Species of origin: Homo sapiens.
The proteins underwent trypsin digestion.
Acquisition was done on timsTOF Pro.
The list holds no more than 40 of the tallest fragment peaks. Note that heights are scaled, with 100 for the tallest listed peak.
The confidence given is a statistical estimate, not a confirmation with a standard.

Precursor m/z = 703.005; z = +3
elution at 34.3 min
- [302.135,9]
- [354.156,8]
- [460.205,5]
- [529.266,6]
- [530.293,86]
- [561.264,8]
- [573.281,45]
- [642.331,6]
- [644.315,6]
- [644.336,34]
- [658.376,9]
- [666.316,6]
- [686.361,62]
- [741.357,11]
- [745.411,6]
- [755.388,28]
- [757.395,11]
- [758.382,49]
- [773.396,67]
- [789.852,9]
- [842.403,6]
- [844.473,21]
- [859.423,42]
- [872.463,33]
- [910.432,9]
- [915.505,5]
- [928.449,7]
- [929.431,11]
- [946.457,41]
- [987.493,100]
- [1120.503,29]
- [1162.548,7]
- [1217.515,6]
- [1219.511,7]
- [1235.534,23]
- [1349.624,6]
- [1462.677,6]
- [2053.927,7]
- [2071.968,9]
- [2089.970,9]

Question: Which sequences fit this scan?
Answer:
#1 C(pam)REILSVDC(pam)STNNPSQAK (99%)

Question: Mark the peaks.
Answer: 302.14 int. SVD; 530.29 y5; 573.28 b4; 644.34 y6; 666.32 b11-H2O++; 686.36 b5; 741.36 y7-NH3; 755.39 b6-H2O; 758.38 y7; 773.40 b6; 842.40 y8-NH3; 844.47 a7; 859.42 y8; 872.46 b7; 928.45 y9-H2O; 929.43 y9-NH3; 946.46 y9; 987.49 b8; 1120.50 y10; 1217.52 y11-H2O; 1235.53 y11; 1349.62 b11

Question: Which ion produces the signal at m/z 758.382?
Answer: The ion y7 accounts for m/z 758.382: the last 7 residues (NNPSQAK), charge 1+.

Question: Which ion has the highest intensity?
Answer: m/z 987.493: b8, the first 8 residues (CREILSVD), charge 1+.